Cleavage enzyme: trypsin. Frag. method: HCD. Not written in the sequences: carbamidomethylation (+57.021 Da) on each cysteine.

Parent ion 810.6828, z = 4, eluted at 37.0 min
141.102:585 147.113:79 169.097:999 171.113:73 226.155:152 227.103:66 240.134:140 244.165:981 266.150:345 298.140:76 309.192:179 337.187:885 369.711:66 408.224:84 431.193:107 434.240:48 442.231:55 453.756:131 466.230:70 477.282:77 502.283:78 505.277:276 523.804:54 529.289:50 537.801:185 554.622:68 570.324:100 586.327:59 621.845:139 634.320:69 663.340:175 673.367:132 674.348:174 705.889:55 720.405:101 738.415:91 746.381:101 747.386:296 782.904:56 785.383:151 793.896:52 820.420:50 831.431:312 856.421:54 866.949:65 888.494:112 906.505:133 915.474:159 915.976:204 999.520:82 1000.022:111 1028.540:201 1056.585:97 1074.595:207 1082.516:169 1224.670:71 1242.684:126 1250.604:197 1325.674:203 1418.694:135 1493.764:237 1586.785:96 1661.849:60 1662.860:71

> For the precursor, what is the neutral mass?
The expression (m/z − 1.00728) × 4 evaluates to 3238.702 Da.

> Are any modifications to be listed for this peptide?
Modified: yes (acetylation on the N-terminus).

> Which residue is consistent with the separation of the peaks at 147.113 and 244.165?
The residue matching the gap of 97.052 is proline (P), residue mass 97.053.

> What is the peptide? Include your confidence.
[Acetyl]-KEAAKPAPAPAPAPAPAPAPAPEAPKEPAFDPK (prob. 99%)

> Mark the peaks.
141.102 = int PA-CO, 147.113 = y1, 169.097 = int PA, 171.113 = b1, 226.155 = y2-H2O, 227.103 = int PE, 240.134 = int APA, 244.165 = y2, 266.150 = int PAP, 298.140 = int APE, 337.187 = int PAPA, 369.711 = b7²⁺, 431.193 = int PAFD, 434.240 = int PAPAP, 442.231 = b4, 453.756 = b9²⁺, 466.230 = int PAPEA, 502.283 = b10²⁺, 505.277 = int PAPAPA, 529.289 = b11-NH3²⁺, 537.801 = b11²⁺, 554.622 = y16³⁺, 570.324 = b5, 586.327 = b12²⁺, 621.845 = b13²⁺, 663.340 = y12²⁺, 674.348 = y6, 705.889 = b15²⁺, 720.405 = b7-H2O, 738.415 = b7, 747.386 = y14²⁺, 782.904 = y15²⁺, 785.383 = y7-H2O, 831.431 = y16²⁺, 866.949 = y17²⁺, 906.505 = b9, 915.474 = y18²⁺, 915.976 = y18²⁺ 13C, 999.520 = y20²⁺, 1000.022 = y20²⁺ 13C, 1028.540 = y9, 1056.585 = b11-H2O, 1074.595 = b11, 1224.670 = b13-H2O, 1242.684 = b13, 1325.674 = y12, 1493.764 = y14, 1661.849 = y16, 1662.860 = y16 13C

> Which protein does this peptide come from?
Myosin light chain 4 (MYL4, P12829), residues 10 to 42.

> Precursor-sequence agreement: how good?
theoretical_mz=810.6829; error=-0.2 ppm.

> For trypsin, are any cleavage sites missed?
Missed cleavages: 2; C-terminal to K1 and K26.

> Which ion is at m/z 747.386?
At m/z 747.386 the ion is y14²⁺, which denotes the last 14 residues (PAPEAPKEPAFDPK), charge 2+.